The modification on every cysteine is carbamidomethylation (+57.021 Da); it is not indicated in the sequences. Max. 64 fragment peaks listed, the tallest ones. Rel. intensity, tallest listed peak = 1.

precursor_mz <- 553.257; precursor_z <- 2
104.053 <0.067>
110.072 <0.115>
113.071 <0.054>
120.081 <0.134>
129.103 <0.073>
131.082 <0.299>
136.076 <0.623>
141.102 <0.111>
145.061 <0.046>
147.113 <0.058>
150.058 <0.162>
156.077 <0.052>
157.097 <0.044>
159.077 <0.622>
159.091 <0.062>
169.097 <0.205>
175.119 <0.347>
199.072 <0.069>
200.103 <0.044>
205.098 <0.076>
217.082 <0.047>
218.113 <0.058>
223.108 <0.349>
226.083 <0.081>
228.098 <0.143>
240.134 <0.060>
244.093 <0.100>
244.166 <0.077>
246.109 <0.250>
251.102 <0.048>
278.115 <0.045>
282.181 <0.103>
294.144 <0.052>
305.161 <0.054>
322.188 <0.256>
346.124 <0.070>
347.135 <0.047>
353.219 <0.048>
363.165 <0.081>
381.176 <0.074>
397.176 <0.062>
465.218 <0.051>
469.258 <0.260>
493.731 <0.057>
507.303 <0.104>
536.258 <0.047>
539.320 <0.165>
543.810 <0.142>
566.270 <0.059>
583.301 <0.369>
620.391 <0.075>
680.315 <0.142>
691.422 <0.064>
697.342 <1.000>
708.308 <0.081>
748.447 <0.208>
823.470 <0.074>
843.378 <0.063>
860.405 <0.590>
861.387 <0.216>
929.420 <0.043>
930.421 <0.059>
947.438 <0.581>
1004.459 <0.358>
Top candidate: TGSYNNFFR
How sure: high
Mods: none | Formula: C50H68N14O15 | Bond coverage: 8 of 8 | Specificity: one end was not made by the enzyme | Order not fixed by the main ion series: none
Peak identities:
175.12  y1
322.19  y2
469.26  y3
583.30  y4
697.34  y5
860.41  y6
947.44  y7
1004.46  y8
159.08  b2
246.11  b3
305.16  y2-NH3
566.27  y4-NH3
680.32  y5-NH3
843.38  y6-NH3
929.42  y7-H2O
465.22  y7-H2O++
493.73  y8-H2O++
228.10  b3-H2O
131.08  a2
218.11  a3
145.06  int GS
223.11  int SY-CO
251.10  int SY
278.12  int YN
120.08  imm(F)
136.08  imm(Y)

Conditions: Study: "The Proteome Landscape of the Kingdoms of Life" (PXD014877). Experimental condition: organism: Gallus gallus; fraction: high-pH fraction 7. The proteins were cleaved with trypsin. Instrument = Q Exactive; fragmentation = HCD.